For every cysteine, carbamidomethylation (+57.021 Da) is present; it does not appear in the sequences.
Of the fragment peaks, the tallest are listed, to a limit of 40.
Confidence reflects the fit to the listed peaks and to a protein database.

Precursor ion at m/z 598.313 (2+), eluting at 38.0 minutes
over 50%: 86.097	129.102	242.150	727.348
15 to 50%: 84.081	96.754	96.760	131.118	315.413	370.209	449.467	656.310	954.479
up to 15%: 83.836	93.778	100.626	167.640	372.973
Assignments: y6 = 656.310, y7 = 727.348, y9 = 954.479, b2 = 242.150, b3 = 370.209, imm. L/I = 86.097
Ranked matches:
1. LQQVASAHGER, probability 90%
Mods: none
Molecular formula: C49H82N18O17
Calculated mass: 1194.6105 Da
Backbone bonds with an ion: 4 of 10
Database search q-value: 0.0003

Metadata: Sampled organism(s): Trichoplax sp. H2. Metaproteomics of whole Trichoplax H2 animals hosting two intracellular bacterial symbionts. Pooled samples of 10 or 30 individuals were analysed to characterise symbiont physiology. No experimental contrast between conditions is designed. Experimental condition: material: whole animals. The proteins were cleaved with trypsin. Fragment spectra were generated by HCD and measured on Q Exactive.